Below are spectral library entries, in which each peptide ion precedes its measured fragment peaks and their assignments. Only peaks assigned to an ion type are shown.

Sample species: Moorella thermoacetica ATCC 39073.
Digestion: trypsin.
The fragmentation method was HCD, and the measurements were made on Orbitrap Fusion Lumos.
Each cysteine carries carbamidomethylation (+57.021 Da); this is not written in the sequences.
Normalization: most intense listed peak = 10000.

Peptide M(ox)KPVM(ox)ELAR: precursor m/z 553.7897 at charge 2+
175.119 [1365] [y1]
212.140 [3220] [b2-CH4SO]
258.125 [245] [b2-H2O]
259.111 [303] [b2-NH3]
276.137 [1344] [b2]
359.241 [377] [y3]
384.224 [377] [y7-CH4SO^2]
416.224 [1187] [y7^2]
480.271 [282] [y8^2]
488.284 [300] [y4]
521.790 [880] [p-CH4SO^2]
571.321 [765] [y5-CH4SO]
635.318 [679] [y5]
670.389 [533] [y6-CH4SO]
734.386 [485] [y6]
767.442 [10000] [y7-CH4SO]
831.440 [5479] [y7]
Est. probability: 99%

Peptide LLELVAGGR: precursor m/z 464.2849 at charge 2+
175.119 [765] [y1]
199.181 [5864] [a2]
215.139 [812] [int LE-CO]
227.176 [3000] [b2]
228.134 [845] [int VAG]
243.134 [1035] [int LE]
289.162 [1076] [y3]
341.219 [1570] [int LVAG]
343.176 [471] [y4-NH3]
356.219 [1676] [b3]
360.199 [3403] [y4]
459.268 [3843] [y5]
572.352 [4023] [y6]
683.384 [896] [y7-H2O]
701.394 [10000] [y7]
814.482 [1841] [y8]
Est. probability: 99%

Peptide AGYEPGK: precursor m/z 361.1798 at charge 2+
129.066 [917] [b2]
129.103 [2300] [y1-H2O]
130.087 [1580] [y1-NH3]
136.076 [4640] [imm(Y)]
147.113 [3176] [y1]
186.124 [652] [y2-H2O]
187.108 [1125] [y2-NH3]
204.135 [2544] [y2]
283.179 [598] [y3-H2O]
301.188 [10000] [y3]
412.220 [2607] [y4-H2O]
650.317 [1167] [y6]
Est. probability: 99%